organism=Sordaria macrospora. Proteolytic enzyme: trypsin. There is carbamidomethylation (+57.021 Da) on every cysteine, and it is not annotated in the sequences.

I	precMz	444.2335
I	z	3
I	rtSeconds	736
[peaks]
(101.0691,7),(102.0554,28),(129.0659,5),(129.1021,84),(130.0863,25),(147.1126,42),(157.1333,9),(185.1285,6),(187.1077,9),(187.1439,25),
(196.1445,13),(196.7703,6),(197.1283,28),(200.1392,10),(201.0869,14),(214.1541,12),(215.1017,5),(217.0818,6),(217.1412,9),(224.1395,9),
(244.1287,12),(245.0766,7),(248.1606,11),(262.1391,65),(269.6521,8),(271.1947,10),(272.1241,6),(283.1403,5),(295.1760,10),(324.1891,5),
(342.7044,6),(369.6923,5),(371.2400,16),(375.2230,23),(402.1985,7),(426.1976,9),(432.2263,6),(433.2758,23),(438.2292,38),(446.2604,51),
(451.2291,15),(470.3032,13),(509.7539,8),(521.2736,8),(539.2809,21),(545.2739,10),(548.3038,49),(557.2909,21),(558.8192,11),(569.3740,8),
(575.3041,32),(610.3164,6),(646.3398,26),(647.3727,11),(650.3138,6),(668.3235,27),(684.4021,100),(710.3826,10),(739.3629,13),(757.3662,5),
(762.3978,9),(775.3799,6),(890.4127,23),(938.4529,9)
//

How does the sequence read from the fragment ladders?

The precursor at m/z 444.2335, charge 3+, has a neutral mass of 1329.679 Da.

The y-ion series, read from the C-terminus, with a start of 19.018 (water plus a proton):
y1 147.1126: +128.0948 = K
y2 262.1391: +115.0265 = D
y3 375.2230: +113.0839 = L/I
y4 446.2604: +71.0374 = A
y5 575.3041: +129.0437 = E
y6 646.3398: +71.0357 = A
y7 775.3799: +129.0401 = E
y8 890.4127: +115.0328 = D
Intact peptide (MH+) less the final y ion: 440.27 = residues not identified by this step

From these steps alone: [gap 440.27]DEAEALDK. Read L as L or I.

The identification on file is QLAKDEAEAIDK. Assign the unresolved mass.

440.27 Da is QLAK, whose residues add up to 440.275.
The peptide's calculated mass is 1329.678 Da.

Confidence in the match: firm, 99%
Matched peaks: 101.0691 = a1; 102.0554 = imm E; 129.1021 = y1-H2O; 130.0863 = y1-NH3; 147.1126 = y1; 157.1333 = internal LA-CO; 185.1285 = internal LA; 200.1392 = internal AK; 201.0869 = internal EA; 214.1541 = a2; 217.0818 = internal DE-CO; 224.1395 = b2-H2O; 244.1287 = y2-H2O; 245.0766 = internal DE; 262.1391 = y2; 269.6521 = b5-H2O++; 272.1241 = internal AEA; 295.1760 = b3-H2O; 369.6923 = b7-H2O++; 375.2230 = y3; 438.2292 = precursor-H2O+++; 446.2604 = y4; 509.7539 = y9++; 539.2809 = b5-NH3; 545.2739 = y10++; 557.2909 = y5-H2O; 575.3041 = y5; 646.3398 = y6; 668.3235 = b6-NH3; 739.3629 = b7-NH3; 757.3662 = y7-H2O; 775.3799 = y7; 890.4127 = y8; 938.4529 = b9-H2O
Probably co-isolated: TIRVVDVDGKTK, charge 3, m/z 444.26; its peaks: 248.1606 = y2; 371.2400 = b3; 433.2758 = y4; 548.3038 = y5; 569.3740 = b5; 647.3727 = y6; 684.4021 = b6; 762.3978 = y7